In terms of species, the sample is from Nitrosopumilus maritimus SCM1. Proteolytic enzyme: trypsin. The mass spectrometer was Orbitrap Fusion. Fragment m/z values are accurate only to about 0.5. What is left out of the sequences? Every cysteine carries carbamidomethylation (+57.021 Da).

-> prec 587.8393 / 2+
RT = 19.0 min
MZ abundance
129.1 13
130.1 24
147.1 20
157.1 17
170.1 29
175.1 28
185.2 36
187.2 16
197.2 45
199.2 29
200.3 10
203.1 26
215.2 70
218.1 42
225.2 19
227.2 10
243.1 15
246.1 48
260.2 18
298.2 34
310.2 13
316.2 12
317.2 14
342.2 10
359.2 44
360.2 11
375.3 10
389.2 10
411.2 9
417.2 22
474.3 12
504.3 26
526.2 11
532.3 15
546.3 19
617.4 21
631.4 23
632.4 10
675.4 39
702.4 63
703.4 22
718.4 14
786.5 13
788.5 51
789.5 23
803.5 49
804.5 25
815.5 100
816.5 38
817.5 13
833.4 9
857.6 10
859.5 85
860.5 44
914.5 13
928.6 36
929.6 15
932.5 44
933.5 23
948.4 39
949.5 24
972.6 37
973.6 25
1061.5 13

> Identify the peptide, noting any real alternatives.
- TTIALETQGIK (very strong)

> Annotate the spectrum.
y1 (147.1); y2 (260.2); y3 (317.2); y5 (546.3); y6 (675.4); y7 (788.5); y8 (859.5); y9 (972.6); b2 (203.1); b3 (316.2); y1-H2O (129.1); b2-H2O (185.2); b3-H2O (298.2); a2 (175.1); y7 M+1 (789.5); y8 M+1 (860.5); y9 M+1 (973.6)